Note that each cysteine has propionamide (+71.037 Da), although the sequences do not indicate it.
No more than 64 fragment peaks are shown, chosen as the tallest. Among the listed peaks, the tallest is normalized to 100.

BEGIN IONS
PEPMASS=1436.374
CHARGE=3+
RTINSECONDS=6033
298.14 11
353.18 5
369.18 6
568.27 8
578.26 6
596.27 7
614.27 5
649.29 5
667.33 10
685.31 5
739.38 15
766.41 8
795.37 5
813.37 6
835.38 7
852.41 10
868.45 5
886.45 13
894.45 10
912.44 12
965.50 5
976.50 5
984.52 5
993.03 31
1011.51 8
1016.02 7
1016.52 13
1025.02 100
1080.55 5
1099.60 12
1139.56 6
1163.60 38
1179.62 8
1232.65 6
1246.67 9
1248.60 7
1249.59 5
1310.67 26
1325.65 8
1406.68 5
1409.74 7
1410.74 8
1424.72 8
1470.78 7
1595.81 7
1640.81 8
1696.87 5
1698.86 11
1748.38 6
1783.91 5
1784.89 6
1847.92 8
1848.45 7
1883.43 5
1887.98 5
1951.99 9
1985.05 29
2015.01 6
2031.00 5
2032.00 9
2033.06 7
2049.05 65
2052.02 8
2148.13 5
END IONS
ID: GSTPEAAAQVVQWVSFADSDIVPPASTWVFPTLGIM[+15.9949]HHNK
Conf.: 0.90
Formula: C196H292N50O58S
Intensity explained: 73%
Bonds covered: 19 of 39
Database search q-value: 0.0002
Order not shown by the fragments: G1-A7, S15-I21, P24-A25, P31-T32, G34-K40
Peak assignments: 852.41 [y7+], 965.50 [y8+], 1163.60 [y10+], 1310.67 [y11+], 1409.74 [y12+], 1595.81 [y13+], 1696.87 [y14+], 1783.91 [y15+], 1951.99 [y17+], 976.50 [y17++], 2049.05 [y18+], 1025.02 [y18++], 2148.13 [y19+], 614.27 [b7+], 685.31 [b8+], 813.37 [b9+], 912.44 [b10+], 1011.51 [b11+], 1139.56 [b12+], 1325.65 [b13+], 1424.72 [b14+], 835.38 [y7-NH3+], 1099.60 [y10-CH4SO+], 1246.67 [y11-CH4SO+], 1887.98 [y17-CH4SO+], 2031.00 [y18-H2O+], 2032.00 [y18-NH3+], 993.03 [y18-CH4SO++], 1016.02 [y18-H2O++], 1016.52 [y18-NH3++], 1179.62 [y21-H2O++], 596.27 [b7-H2O+], 795.37 [b9-H2O+], 1406.68 [b14-H2O+], 1640.81 [b16-H2O+], 2015.01 [b38-H2O++], 298.14 [internal-PEA], 353.18 [internal-PPAS], 369.18 [internal-PEAA], 568.27 [internal-PEAAAQ], 1410.74 [y12+ 13C]

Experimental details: In terms of species, the sample is from Homo sapiens. The sample: material: anti-Flag immunoprecipitate from whole-cell lysate; extract: Flag affinity pull-down, SDS-PAGE gel bands. The digesting enzyme was trypsin. Recorded with HCD fragmentation (instrument: Q Exactive HF).